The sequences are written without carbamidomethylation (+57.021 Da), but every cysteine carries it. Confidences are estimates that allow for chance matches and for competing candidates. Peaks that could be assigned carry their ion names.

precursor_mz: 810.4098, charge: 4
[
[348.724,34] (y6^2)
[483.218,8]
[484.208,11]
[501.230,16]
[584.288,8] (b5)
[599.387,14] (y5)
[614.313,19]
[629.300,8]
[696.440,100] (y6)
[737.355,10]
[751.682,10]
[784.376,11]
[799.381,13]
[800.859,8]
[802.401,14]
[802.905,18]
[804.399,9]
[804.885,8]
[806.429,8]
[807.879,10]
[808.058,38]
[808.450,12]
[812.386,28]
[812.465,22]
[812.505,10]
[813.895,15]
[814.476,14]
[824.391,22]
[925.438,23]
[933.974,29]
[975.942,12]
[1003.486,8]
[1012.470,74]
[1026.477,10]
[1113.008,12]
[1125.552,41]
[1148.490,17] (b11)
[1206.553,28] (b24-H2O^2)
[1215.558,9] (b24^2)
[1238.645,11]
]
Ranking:
1. AEHFVTSSSSDPSISVHDGLSTSTLPPTILR: 0.60
Precursor neutral mass: 3237.610 Da

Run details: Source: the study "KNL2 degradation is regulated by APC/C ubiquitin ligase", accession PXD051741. Organism of origin: Arabidopsis thaliana. Sample conditions: extract: IgG bead affinity purification, in-gel tryptic digest. Peptides were generated by digestion with trypsin. Note that the instrument was maXis.